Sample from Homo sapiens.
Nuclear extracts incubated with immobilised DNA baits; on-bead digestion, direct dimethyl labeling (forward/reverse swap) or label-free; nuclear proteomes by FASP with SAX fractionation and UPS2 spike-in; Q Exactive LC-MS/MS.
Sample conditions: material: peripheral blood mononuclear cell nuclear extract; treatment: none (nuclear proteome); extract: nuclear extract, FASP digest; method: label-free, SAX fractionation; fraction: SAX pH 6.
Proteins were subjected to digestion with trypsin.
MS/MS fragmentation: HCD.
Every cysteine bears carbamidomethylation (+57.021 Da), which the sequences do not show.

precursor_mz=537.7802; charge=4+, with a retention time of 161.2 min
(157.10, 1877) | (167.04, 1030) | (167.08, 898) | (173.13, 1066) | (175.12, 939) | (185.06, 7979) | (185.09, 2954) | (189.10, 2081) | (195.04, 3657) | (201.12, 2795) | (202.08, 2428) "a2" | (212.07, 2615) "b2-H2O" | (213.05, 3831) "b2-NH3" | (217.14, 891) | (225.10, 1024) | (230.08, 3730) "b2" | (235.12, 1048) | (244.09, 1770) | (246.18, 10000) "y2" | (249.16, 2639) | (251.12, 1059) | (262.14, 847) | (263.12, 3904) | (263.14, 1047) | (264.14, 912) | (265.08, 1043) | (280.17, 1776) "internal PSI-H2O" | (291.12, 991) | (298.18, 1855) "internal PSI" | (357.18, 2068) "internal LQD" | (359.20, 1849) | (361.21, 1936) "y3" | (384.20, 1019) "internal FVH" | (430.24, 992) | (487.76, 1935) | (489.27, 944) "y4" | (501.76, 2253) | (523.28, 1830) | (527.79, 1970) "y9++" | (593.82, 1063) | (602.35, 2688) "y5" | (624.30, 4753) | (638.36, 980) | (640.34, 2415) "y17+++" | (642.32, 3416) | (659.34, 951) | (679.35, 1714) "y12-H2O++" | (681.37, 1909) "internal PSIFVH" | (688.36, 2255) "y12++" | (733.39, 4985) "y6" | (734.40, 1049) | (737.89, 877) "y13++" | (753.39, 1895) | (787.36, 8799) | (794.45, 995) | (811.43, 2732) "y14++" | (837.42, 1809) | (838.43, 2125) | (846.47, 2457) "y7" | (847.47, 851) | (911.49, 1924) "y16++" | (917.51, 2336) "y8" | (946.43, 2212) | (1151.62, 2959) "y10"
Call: DNPSIFVHSPHALMLQDVK
Assignment confidence: 0.99
Other possibilities: none
Modified residues: none | Formula: C96H150N26O28S | Mass error: +3.9 ppm | Matched intensity: 44% | Bond coverage: 14 of 18 | Species: Homo sapiens | Observed mass: 2147.092 Da